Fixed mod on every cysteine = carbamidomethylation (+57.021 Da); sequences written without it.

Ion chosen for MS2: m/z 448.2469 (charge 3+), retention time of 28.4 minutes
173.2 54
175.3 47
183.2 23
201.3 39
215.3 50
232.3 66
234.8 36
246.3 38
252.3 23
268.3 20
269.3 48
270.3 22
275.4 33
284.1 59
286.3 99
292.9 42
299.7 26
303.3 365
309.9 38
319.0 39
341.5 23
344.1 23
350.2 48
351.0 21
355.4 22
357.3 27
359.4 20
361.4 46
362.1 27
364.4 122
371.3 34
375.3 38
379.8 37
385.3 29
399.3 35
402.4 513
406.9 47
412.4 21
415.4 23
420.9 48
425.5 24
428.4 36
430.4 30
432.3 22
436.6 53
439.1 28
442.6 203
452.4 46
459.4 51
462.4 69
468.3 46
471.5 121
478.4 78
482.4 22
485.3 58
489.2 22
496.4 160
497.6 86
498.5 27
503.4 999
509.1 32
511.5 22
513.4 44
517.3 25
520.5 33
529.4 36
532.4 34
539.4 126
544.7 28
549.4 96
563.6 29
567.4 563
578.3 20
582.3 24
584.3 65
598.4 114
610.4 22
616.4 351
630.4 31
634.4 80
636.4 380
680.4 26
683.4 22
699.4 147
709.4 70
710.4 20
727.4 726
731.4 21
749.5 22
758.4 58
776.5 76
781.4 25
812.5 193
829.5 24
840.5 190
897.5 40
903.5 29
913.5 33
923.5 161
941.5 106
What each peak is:
- 175.3: y1
- 232.3: y2
- 303.3: y3
- 402.4: y4
- 503.4: y5
- 616.4: y6
- 776.5: y7
- 286.3: b2
- 496.4: b4
- 567.4: b5
- 727.4: b6
- 364.4: b6^2
- 840.5: b7
- 941.5: b8
- 471.5: b8^2
- 485.3: y5-18
- 478.4: b4-18
- 549.4: b5-18
- 923.5: b8-18
- 539.4: a5
- 699.4: a6
- 812.5: a7
- 598.4: y6-18 or y11-18^2
- 442.6: prec-18^3
Match: ERPLACLTVAGR (near certain)
Modified residues: only the fixed ones
Calculated monoisotopic mass: 1341.7187 Da
Precursor mass error: +0.1 ppm
Intensity explained: 65%
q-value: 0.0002
Measured neutral mass: 1341.719 Da
Residues whose order the peaks leave open: E1-R2, P3-L4

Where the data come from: Recorded for this sample: run type: fraction series; organism: Candidatus Nanohaloarchaeum antarcticus with Halorubrum lacusprofundi (enrichment co-culture); material: cells (whole cell protein extract); extract: SDS-PAGE gel slice, in-gel trypsin digest; fraction: gel slice 52-95 kDa. Digest: trypsin. Acquired on Orbitrap Fusion Lumos. Low-resolution MS/MS; allow 0.5 m/z on fragment masses.